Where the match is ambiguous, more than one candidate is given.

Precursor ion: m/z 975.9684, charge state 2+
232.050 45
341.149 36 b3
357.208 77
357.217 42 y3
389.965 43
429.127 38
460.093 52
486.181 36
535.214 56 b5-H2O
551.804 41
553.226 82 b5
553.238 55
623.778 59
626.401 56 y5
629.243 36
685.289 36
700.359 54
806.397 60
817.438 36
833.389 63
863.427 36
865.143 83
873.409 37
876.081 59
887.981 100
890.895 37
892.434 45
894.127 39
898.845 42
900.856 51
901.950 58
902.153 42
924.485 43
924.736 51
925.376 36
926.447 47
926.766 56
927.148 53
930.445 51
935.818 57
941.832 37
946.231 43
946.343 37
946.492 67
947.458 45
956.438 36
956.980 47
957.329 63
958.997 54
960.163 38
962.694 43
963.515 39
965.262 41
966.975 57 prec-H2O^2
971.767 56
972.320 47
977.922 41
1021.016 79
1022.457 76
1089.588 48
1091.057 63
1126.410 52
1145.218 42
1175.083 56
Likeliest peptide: EPNPDPEDGSGMVLRPLQ (low, 60%)
Observed mass: 1949.922 Da

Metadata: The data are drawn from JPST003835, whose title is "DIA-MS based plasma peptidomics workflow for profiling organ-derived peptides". Sample from Mus musculus. Sample details: material: pancreas; extract: endogenous peptide extract. Undigested sample; no protease applied. The instrument in this experiment was timsTOF HT.